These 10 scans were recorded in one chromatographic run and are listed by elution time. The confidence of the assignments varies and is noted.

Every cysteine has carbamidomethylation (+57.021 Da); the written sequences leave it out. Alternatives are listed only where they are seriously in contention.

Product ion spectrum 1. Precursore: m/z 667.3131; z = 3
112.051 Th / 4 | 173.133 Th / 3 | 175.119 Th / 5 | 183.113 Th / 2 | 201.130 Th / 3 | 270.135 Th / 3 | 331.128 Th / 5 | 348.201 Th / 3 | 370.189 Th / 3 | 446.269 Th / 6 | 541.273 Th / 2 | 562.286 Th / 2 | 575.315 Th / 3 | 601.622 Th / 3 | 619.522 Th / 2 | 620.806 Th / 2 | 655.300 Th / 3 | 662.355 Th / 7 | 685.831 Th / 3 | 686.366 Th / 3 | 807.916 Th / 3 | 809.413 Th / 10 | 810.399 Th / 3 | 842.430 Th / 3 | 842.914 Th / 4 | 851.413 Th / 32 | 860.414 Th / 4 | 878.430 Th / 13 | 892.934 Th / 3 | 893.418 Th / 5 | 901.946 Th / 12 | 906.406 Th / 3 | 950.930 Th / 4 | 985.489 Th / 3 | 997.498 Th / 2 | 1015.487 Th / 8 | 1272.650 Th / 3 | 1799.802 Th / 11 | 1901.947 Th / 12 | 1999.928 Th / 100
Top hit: VTSNEVTRHS[+79.9663]FSESALR
How sure: very likely
Also possible: none
Mods: phosphorylation on S10 | Formula: C80H131N26O32P | Observed mass: 1998.917 Da
Peak identities:
1999.928,precursor
851.413,y15-98^2
878.430,y8-98
901.946,y16-98^2
1799.802,y15
809.413,y7
1015.487,y9-98
446.269,y4
175.119,y1
950.930,y16^2
686.366,y12-98^2
1272.650,y11-98
575.315,y5
183.113,b2-18
620.806,b11-98^2

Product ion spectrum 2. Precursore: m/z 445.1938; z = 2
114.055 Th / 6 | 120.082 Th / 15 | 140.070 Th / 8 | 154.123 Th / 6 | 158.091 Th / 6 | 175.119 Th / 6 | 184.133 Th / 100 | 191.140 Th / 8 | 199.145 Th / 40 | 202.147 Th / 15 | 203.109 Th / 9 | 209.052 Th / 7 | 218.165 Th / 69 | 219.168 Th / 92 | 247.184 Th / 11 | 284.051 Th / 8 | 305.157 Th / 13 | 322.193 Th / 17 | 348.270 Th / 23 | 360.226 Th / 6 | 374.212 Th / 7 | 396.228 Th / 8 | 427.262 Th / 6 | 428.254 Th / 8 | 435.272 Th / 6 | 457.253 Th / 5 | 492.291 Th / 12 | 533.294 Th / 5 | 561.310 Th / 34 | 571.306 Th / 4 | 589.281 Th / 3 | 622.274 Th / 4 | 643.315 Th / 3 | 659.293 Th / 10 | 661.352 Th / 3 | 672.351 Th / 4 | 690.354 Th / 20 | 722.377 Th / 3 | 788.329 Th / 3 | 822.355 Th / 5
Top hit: TES[+79.9663]GIFR
How sure: near certain
Also possible: none
Mods: phosphorylation on S3 | Formula: C35H57N10O15P | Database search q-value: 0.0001 | Observed mass: 888.373 Da
Peak identities:
561.310,y5-98
690.354,y6-98
322.193,y2
120.082,imm. F
305.157,y2-17
492.291,y4
659.293,y5
175.119,y1
435.272,y3
158.091,y1-17
788.329,y6

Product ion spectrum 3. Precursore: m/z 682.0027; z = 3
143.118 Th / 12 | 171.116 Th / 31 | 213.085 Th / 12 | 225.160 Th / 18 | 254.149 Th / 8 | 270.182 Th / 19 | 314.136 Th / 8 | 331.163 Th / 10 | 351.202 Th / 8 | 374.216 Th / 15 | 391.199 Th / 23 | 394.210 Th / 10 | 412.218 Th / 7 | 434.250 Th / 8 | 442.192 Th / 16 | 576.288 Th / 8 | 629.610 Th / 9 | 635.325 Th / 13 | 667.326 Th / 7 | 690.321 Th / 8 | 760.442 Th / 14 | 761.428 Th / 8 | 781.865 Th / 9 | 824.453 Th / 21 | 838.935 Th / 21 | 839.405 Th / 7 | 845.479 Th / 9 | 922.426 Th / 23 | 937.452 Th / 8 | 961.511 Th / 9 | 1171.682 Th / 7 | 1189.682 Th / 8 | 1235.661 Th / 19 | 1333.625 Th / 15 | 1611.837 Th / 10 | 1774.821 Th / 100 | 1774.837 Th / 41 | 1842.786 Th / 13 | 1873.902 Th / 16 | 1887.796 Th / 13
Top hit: VAVPDTQPLSNPPRT[+79.9663]PM[+15.9949]K
How sure: very likely
Also possible: none
Mods: phosphorylation on T15 and oxidation on M17 | Formula: C85H143N24O30PS | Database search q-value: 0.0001 | Protein match: Protein KINESIN LIGHT CHAIN-RELATED 1 (KLCR1, O81629) | Residues: 21-38 | Observed mass: 2042.986 Da
Peak identities:
1774.821,y15
171.116,b2
922.426,y7
391.199,y3
824.453,y7-98
838.935,y15-98^2
1235.661,y11-98
270.182,b3
1873.902,y16
442.192,PDTQ internal
1333.625,y11
635.325,y11-64^2
143.118,a2
781.865,y13^2
314.136,PDT internal
937.452,y16^2
412.218,PLSN internal
667.326,y11^2

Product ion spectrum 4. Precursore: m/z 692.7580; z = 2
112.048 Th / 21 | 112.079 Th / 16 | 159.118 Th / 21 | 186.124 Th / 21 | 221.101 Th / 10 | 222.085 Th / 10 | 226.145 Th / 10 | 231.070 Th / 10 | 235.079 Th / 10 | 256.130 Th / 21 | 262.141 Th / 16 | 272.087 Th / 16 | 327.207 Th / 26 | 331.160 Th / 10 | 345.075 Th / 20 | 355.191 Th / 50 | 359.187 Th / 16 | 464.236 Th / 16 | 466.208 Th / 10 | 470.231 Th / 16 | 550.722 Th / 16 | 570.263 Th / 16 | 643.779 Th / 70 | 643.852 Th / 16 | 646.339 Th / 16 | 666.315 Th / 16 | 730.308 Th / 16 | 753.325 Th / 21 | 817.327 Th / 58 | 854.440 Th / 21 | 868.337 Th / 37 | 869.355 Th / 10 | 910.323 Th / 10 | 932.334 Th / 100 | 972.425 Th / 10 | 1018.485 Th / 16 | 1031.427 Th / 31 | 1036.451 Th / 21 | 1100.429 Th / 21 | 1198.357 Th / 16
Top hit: SVS[+79.9663]VDSCFM[+15.9949]EK
How sure: very likely
Also possible: S[+79.9663]VSVDSCFM[+15.9949]EK [long shot]
The doubt is over which residue is modified.
Mods: phosphorylation on S3 and oxidation on M9 | Formula: C53H86N13O24PS2 | Observed mass: 1383.501 Da
Peak identities (first sequence):
932.334,y7
643.779,precursor-98^2
817.327,y6
355.191,b4-98
1031.427,y8
256.130,b3-98
753.325,y6-64
1100.429,y9-98
570.263,y4
470.231,b5-98
550.722,y9-98^2

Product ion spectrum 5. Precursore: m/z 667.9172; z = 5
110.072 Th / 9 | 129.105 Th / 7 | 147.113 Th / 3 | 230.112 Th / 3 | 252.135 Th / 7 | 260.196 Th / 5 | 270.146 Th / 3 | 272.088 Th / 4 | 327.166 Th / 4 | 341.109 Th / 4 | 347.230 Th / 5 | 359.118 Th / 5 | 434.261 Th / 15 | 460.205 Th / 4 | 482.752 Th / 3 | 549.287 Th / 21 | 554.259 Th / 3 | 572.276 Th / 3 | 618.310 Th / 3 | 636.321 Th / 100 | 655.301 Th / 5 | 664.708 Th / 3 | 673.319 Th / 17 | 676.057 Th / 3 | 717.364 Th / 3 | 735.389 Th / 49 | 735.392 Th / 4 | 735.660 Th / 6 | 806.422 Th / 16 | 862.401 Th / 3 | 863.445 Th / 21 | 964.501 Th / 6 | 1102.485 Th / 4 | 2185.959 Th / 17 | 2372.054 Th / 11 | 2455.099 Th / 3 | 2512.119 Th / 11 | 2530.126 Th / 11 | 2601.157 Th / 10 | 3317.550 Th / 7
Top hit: KTDGSTTPAYAHGQHHSIFS[+79.9663]PATGAVSDSSLK
How sure: long shot
Also possible: KTDGSTT[+79.9663]PAYAHGQHHSIFSPATGAVSDSSLK [long shot]; KT[+79.9663]DGSTTPAYAHGQHHSIFSPATGAVSDSSLK [long shot]; KTDGS[+79.9663]TTPAYAHGQHHSIFSPATGAVSDSSLK [long shot]
The doubt is over which residue is modified.
Observed mass: 3334.550 Da
Peak identities (first sequence):
636.321,y6
735.389,y7
863.445,y9
549.287,y5
673.319,b7-18
2185.959,b20-18
806.422,y8
434.261,y4
2512.119,b24-18
2372.054,b22
2530.126,b24
2601.157,b25
110.072,imm. H
252.135,TPA-18 internal
964.501,y10
260.196,y2
347.230,y3
327.166,b3-18
1102.485,b20^2
460.205,HGQH internal
230.112,ATG internal
2455.099,b23-18
618.310,y6-18
147.113,y1
270.146,TPA internal
572.276,b6-18
482.752,y10^2

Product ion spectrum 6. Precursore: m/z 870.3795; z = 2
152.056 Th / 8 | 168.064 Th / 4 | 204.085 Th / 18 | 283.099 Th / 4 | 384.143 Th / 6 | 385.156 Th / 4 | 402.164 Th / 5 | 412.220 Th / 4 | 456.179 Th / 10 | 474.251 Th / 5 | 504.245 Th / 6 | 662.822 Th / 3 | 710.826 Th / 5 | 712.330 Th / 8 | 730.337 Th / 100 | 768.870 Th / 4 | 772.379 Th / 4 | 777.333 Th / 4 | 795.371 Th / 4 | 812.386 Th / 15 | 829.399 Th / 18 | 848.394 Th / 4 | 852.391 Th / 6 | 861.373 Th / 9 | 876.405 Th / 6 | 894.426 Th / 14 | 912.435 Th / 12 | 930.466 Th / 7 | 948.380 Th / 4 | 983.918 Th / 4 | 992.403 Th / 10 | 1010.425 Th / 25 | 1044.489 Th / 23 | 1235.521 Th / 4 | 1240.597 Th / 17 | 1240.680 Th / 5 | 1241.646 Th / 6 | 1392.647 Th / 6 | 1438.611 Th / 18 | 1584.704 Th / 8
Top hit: SGSST[+79.9663]PVNTVPENDGAK
How sure: likely
Also possible: SGSS[+79.9663]TPVNTVPENDGAK [long shot]
The doubt is over which residue is modified.
Observed mass: 1738.744 Da
Peak identities (first sequence):
730.337,y7
1010.425,b10
1044.489,y10
829.399,y8
1240.597,y12
812.386,y8-17
912.435,b10-98
992.403,b10-18
861.373,precursor-18^2
712.330,b8-98
930.466,y9
504.245,y5
402.164,b5-98
412.220,PVNT internal

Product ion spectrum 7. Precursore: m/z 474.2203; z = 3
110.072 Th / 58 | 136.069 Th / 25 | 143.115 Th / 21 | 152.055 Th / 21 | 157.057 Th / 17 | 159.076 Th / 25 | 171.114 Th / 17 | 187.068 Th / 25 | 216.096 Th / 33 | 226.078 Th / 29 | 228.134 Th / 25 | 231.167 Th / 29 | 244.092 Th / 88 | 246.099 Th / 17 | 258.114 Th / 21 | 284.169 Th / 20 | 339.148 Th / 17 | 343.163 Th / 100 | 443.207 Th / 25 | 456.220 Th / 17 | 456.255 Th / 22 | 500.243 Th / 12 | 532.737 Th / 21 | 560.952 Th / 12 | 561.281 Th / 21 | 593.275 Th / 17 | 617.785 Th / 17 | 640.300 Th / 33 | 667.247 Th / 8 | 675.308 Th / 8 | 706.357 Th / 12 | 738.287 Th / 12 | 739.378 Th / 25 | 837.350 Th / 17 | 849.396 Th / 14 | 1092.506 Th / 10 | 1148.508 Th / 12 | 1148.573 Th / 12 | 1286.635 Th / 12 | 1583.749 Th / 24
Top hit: DAAVVQVAS[+79.9663]SEHK
How sure: very likely
Also possible: DAAVVQVASS[+79.9663]EHK [long shot]
The doubt is over which residue is modified.
Mods: phosphorylation on S9 | Formula: C56H94N17O24P | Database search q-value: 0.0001 | Observed mass: 1419.639 Da
Peak identities (first sequence):
110.072,imm. H
640.300,y6-98
159.076,a2
187.068,b2
739.378,y7-98
532.737,y9^2
284.169,y2
617.785,y11^2
837.350,y7
500.243,y4
738.287,y6
667.247,y5

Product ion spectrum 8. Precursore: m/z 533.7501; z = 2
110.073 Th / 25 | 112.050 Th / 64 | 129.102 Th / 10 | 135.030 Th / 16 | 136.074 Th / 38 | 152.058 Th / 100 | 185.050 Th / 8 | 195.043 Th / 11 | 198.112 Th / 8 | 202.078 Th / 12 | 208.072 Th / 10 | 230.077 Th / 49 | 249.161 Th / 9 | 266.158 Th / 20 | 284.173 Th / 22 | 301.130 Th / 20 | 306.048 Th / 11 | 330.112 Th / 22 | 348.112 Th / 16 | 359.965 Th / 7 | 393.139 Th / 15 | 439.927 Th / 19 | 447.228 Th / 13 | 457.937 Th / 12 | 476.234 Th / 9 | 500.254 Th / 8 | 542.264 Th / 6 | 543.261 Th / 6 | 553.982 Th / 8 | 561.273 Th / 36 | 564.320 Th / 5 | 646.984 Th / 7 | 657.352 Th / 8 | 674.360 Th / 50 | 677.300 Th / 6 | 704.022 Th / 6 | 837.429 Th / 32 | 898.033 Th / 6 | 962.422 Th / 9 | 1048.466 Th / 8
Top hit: DNYINYHK
How sure: near certain
Also possible: none
Mods: none | Formula: C48H67N13O15 | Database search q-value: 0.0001 | Protein match: Caffeoyl-CoA O-methyltransferase 1 (CCOAOMT1, O49499) | Residues: 179-186 | Observed mass: 1065.486 Da
Peak identities:
674.360,y5
230.077,b2
136.074,imm. Y
561.273,y4
837.429,y6
110.073,imm. H
284.173,y2
266.158,y2-18
301.130,YH internal
393.139,b3
447.228,y3
202.078,a2
129.102,y1-18
476.234,y7^2
543.261,y4-18

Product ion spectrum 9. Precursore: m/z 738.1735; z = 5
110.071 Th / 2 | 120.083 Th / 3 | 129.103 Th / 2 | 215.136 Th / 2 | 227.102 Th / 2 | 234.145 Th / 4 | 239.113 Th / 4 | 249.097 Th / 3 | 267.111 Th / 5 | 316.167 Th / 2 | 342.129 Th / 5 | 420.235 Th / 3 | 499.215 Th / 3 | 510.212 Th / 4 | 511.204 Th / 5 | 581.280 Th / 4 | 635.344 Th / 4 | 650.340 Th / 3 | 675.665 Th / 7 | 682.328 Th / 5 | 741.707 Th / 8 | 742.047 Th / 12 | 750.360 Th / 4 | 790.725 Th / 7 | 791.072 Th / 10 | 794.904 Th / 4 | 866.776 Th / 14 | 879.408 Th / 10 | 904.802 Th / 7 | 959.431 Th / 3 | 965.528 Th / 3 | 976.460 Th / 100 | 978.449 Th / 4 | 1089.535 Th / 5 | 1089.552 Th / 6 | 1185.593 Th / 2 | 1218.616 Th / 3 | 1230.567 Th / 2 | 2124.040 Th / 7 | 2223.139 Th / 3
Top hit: HEGSVATIGITAHAQDHLGEVVFVELPEDNTSVSK
How sure: very likely
Also possible: none
Mods: none | Formula: C160H252N44O56 | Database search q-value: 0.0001 | Observed mass: 3685.831 Da
Peak identities:
976.460,y9
866.776,b25^3
742.047,b22^3 iso1
879.408,y8
741.707,b22^3
675.665,b20^3
790.725,b23^3
2124.040,b21
267.111,b2
1089.535,y10
342.129,PED internal
682.328,b7
794.904,b16^2
239.113,a2
750.360,y7
234.145,y2
635.344,y6
120.083,imm. F
249.097,b2-18
959.431,y9-17
2223.139,b22
1185.593,b23^2
110.071,imm. H
129.103,y1-18
227.102,PE internal

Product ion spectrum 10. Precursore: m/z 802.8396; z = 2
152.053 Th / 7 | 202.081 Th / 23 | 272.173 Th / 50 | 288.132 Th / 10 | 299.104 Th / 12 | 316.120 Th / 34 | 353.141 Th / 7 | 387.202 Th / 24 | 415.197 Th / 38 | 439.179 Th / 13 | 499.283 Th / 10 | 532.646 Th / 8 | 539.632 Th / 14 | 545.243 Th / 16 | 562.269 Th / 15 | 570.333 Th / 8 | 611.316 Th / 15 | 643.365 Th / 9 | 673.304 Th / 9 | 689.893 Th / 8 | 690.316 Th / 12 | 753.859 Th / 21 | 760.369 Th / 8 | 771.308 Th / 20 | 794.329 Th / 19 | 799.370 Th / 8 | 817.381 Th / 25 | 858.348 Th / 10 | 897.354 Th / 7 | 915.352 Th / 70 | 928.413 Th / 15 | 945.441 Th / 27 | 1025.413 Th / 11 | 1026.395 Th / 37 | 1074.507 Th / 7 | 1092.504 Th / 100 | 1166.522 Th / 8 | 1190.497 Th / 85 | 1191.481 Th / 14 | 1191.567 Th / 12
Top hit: SNNVFQGSSSSAS[+79.9663]PR
How sure: very likely
Also possible: none
Mods: phosphorylation on S13 | Formula: C61H98N21O28P | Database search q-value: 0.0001 | Observed mass: 1603.665 Da
Peak identities:
1092.504,y11-98
1190.497,y11
915.352,y9
272.173,y2
415.197,b4
1026.395,y10-17
316.120,b3
945.441,y10-98
817.381,y9-98
387.202,a4
202.081,b2
753.859,precursor-98^2
771.308,y7
794.329,precursor-17^2
545.243,b5-17
562.269,b5
439.179,y3
690.316,b6
1191.567,y12-98
299.104,b3-17
1025.413,y10-18
288.132,a3
858.348,y8
673.304,b6-17
760.369,y8-98
1166.522,b12
897.354,y9-18

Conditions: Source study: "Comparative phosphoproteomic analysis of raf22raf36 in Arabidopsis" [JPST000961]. The sample comes from Arabidopsis thaliana. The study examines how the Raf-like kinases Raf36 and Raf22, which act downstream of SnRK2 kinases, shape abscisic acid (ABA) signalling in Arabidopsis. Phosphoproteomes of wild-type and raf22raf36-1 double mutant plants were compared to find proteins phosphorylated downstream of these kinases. Digestion of the proteins employed trypsin. Instrument for these spectra: TripleTOF 5600.